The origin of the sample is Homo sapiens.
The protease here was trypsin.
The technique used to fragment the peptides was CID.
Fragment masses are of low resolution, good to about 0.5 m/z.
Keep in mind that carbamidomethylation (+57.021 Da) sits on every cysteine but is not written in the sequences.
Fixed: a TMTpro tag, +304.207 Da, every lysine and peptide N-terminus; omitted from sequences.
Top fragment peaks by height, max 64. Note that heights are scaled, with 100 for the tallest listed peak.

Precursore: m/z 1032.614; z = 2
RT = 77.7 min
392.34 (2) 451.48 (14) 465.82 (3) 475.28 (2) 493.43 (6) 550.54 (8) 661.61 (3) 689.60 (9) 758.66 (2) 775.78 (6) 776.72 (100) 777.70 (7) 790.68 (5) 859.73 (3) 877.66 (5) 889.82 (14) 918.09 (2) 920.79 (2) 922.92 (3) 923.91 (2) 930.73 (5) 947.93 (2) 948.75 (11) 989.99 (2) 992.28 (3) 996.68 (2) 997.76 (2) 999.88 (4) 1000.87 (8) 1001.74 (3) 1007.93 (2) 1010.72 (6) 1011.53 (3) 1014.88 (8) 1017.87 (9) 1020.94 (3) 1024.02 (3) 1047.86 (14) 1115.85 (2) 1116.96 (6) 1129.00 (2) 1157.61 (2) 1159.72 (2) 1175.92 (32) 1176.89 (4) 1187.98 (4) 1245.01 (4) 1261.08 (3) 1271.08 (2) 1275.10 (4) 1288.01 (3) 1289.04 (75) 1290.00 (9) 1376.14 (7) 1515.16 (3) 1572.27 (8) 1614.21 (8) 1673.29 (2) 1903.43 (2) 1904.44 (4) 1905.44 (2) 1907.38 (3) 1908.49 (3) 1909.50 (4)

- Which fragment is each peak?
  451.48: y1+ +K, 550.54: y2+ +V, 776.72: y4+ +PE, 889.82: y5+ +I, 1017.87: y6+ +Q, 1116.96: y7+ +V, 1187.98: y8+ +A, 1275.10: y9+ +S, 1376.14: y10+ +T, 1572.27: y12+ +PV, 1673.29: y13+ +T, 392.34: b1+ +S, 493.43: b2+ +T, 689.60: b4+ +PV, 790.68: b5+ +T, 877.66: b6+ +S, 948.75: b7+ +A, 1047.86: b8+ +V, 1175.92: b9+ +Q, 1289.04: b10+ +I, 1515.16: b12+ +PE, 1614.21: b13+ +V, 758.66: y4-H2O+, 999.88: y6-H2O+, 1000.87: y6-NH3+, 859.73: b6-H2O+, 930.73: b7-H2O+, 1271.08: b10-H2O+, 920.79: a7+, 1024.02: precursor-H2O++, 777.70: y4+ 13C, 1001.74: y6-NH3+ 13C, 1176.89: b9+ 13C, 1290.00: b10+ 13C

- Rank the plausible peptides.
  {"STPVTSAVQIPEVK": "confident"}

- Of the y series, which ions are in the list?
  y1, y2, y4, y5, y6, y7, y8, y9, y10, y12 and y13.

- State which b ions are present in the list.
  b1, b2, b4, b5, b6, b7, b8, b9, b10, b12 and b13.

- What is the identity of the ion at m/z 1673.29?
  The peak at m/z 1673.29 belongs to y13+, i.e. the last 13 residues (TPVTSAVQIPEVK), charge 1+.

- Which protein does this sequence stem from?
  Zinc finger RNA-binding protein (ZFR, Q96KR1), residues 528 to 541.